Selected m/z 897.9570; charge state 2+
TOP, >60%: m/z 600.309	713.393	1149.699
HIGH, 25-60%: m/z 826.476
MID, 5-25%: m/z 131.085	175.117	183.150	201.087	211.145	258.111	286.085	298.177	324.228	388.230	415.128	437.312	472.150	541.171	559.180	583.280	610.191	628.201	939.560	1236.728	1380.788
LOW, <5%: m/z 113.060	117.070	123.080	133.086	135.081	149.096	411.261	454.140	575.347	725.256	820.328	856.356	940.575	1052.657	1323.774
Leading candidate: C[+39.9949]AAEGSSPLLLLPDNVR 0.70; something else 0.30
Observed mass: 1793.899 Da
Fragment assignments:
175.12  y1
183.15  internal-PL-CO
201.09  internal-AE
211.15  internal-PL
286.09  b3
298.18  internal-SPL
324.23  internal-PLL
388.23  y3
411.26  internal-SPLL
415.13  b4
437.31  internal-PLLL
454.14  b5-H2O
472.15  b5
541.17  b6-H2O
559.18  b6
575.35  y10^2
583.28  y5-NH3
600.31  y5
628.20  b7-H2O
713.39  y6
725.26  b8-H2O
826.48  y7
856.36  b9
939.56  y8
1149.70  y10
1236.73  y11
1323.77  y12
1380.79  y13

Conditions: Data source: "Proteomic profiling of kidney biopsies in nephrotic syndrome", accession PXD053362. Derived from Homo sapiens. Conditions of this sample: material: laser-microdissected kidney biopsy tissue (FFPE); clinical group: idiopathic nephrotic syndrome. The digest was prepared with trypsin. Data were collected with HCD fragmentation on Orbitrap Exploris 480.